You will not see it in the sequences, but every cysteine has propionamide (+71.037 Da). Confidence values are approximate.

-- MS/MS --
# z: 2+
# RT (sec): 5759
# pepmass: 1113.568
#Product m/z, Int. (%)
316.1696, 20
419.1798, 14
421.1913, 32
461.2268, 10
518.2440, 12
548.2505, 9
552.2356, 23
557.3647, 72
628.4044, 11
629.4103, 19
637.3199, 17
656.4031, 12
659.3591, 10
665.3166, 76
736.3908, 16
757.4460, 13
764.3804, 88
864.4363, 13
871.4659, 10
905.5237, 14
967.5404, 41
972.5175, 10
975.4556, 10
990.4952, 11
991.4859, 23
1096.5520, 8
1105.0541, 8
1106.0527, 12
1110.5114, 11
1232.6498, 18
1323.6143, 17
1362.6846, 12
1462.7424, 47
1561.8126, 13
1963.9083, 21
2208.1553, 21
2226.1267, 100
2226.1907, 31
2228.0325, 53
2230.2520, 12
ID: FVCMLVTEDNVFEAPTIVK [99%]
Calculated monoisotopic mass: 2225.1112 Da | Bonds covered: 9 of 18 | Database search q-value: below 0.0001 | Protein match: CD166 antigen (ALCAM, Q13740) | Position in protein: 111-129 | Organism: Homo sapiens | Neutral mass: 2225.121 Da
Interpreted peaks:
- 419.1798: internal CML
- 421.1913: b3
- 518.2440: internal VCML
- 552.2356: b4
- 557.3647: y5
- 628.4044: y6
- 637.3199: a5
- 665.3166: b5
- 736.3908: a6
- 757.4460: y7
- 764.3804: b6
- 990.4952: y17++
- 1105.0541: precursor-NH3++
- 1232.6498: y11
- 1462.7424: y13
- 1561.8126: y14
- 1963.9083: b17-NH3
- 2226.1267: precursor

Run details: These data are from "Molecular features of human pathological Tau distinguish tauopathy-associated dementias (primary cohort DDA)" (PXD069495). The sample material stems from Homo sapiens. Sample details: material: cerebral cortex; clinical group: Alzheimer disease; extract: sarkosyl-insoluble fraction. Digestion was done with trypsin. Spectra from timsTOF Pro.